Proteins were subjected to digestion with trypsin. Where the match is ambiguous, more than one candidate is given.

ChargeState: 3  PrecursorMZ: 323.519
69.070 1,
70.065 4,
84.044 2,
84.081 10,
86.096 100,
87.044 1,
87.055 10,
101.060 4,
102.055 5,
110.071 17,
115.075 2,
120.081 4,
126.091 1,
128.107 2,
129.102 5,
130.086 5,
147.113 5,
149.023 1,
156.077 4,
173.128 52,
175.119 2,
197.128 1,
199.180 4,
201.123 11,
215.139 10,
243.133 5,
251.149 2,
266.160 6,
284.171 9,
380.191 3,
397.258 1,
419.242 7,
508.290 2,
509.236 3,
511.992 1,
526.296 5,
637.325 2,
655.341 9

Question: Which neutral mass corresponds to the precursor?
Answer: Subtract 1.00728 from the m/z and multiply the result by 3: 967.535 Da.

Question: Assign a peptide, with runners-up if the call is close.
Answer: SLLEEIHK
Estimated confidence: secure
Next best: none found

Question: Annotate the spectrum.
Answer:
147.113 → y1
284.171 → y2
397.258 → y3
526.296 → y4
655.341 → y5
201.123 → b2
129.102 → y1-H2O
130.086 → y1-NH3
266.160 → y2-H2O
508.290 → y4-H2O
637.325 → y5-H2O
173.128 → a2
215.139 → internal LE-CO
243.133 → internal LE
251.149 → internal IH
380.191 → internal EIH
509.236 → internal EEIH
84.044 → imm. E-H2O
84.081 → imm. K-NH3
86.096 → imm. L/I
102.055 → imm. E
110.071 → imm. H

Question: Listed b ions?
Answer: b2.

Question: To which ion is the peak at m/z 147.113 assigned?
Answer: Assignment for m/z 147.113: y1, i.e. the last residue (K), charge 1+.

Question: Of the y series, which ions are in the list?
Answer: y1, y2, y3, y4 and y5.